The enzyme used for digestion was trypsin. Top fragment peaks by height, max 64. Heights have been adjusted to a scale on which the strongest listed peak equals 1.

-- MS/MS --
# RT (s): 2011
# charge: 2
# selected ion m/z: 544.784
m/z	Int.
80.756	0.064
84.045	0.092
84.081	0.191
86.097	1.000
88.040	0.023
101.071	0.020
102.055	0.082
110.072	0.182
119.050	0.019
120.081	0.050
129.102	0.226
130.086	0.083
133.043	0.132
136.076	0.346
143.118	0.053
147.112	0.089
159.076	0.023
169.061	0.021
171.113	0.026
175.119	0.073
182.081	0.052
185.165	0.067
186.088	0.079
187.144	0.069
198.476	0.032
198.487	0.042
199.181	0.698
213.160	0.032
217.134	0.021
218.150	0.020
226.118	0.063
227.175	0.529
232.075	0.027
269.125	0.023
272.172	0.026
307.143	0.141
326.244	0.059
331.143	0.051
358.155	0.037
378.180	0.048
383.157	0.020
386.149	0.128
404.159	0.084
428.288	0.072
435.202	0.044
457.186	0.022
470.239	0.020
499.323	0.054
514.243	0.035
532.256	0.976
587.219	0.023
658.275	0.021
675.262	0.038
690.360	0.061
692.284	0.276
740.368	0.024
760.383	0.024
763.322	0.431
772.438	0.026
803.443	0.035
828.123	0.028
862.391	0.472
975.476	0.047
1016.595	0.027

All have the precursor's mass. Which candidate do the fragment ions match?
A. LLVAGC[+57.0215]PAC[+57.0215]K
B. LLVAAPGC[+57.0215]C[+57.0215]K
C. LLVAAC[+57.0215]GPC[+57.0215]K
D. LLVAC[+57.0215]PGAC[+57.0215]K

Answer D: LLVAC[+57.0215]PGAC[+57.0215]K. Matched b and y ion counts: 9 for A, 8 for B, 8 for C and 11 for D.

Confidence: 0.99
Assignments: 147.11: y1+, 307.14: y2+, 378.18: y3+, 435.20: y4+, 532.26: y5+, 692.28: y6+, 763.32: y7+, 862.39: y8+, 975.48: y9+, 227.18: b2+, 326.24: b3+, 129.10: y1-H2O+, 130.09: y1-NH3+, 675.26: y6-NH3+, 199.18: a2+, 143.12: internal VA-CO, 171.11: internal VA, 185.17: internal LV-CO, 213.16: internal LV, 226.12: internal PGA, 232.08: internal AC[+57.0215], 331.14: internal VAC[+57.0215], 386.15: internal AC[+57.0215]PG, 84.08: imm(K-NH3), 86.10: imm(L/I), 133.04: imm(C(cam))